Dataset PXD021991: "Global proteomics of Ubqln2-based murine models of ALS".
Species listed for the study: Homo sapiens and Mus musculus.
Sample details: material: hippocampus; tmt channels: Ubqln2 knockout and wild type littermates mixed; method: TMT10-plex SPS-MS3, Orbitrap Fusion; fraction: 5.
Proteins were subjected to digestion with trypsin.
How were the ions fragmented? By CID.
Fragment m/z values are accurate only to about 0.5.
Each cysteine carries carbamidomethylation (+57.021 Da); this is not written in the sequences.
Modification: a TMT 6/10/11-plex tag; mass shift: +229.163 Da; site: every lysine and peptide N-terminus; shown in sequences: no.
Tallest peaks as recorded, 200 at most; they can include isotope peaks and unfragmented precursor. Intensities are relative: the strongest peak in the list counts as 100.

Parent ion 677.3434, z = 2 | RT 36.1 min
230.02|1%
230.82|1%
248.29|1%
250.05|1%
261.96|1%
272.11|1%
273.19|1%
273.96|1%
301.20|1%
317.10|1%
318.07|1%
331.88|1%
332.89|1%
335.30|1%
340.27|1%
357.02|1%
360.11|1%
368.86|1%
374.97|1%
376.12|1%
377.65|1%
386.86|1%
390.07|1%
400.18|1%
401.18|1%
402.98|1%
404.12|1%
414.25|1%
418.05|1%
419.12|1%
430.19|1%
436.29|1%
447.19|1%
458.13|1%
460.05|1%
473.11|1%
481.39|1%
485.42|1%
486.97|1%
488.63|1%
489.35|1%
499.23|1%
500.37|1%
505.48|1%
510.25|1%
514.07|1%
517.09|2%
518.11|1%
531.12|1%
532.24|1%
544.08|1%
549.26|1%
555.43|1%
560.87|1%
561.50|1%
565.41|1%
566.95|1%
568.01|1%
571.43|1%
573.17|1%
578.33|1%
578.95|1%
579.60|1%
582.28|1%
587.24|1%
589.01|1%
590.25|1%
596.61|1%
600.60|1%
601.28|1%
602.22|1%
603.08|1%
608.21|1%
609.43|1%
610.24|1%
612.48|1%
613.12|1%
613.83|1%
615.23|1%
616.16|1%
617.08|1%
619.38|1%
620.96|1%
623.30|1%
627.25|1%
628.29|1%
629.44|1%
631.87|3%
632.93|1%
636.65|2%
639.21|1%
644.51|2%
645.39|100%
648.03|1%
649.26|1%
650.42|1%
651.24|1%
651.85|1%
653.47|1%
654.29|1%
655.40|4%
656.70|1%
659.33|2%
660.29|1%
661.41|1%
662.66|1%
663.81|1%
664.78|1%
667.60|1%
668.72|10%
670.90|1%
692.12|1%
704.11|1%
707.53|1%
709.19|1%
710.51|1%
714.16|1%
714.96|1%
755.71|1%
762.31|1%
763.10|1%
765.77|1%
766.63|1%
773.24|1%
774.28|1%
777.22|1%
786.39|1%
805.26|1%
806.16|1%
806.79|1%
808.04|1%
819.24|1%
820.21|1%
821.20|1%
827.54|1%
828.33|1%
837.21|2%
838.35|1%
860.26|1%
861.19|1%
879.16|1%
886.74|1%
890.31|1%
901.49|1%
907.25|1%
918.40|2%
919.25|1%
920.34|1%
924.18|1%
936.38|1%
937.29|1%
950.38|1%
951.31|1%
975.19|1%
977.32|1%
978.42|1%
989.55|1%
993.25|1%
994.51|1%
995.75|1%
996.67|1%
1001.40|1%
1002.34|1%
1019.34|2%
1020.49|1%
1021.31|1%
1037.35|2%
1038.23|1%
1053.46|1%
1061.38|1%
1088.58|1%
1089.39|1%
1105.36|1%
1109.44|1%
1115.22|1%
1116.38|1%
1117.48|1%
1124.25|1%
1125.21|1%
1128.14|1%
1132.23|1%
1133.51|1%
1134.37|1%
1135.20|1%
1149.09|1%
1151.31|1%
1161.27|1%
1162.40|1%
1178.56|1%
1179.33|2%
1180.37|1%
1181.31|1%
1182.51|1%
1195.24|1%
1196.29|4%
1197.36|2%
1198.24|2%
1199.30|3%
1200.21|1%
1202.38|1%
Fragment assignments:
517.09 → b3
518.11 → b3 13C
645.39 → b4
Putative IDs:
1. STVQCLTCR (confidence 99%)
Elemental formula: C51[13C]4H97N16[15N]O18S2
Mass error: -1.5 ppm
Matched intensity: 51%
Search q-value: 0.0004
Organism: Mus musculus
Observed mass: 1352.672 Da
Order taken from the database: S1-V3, C5-R9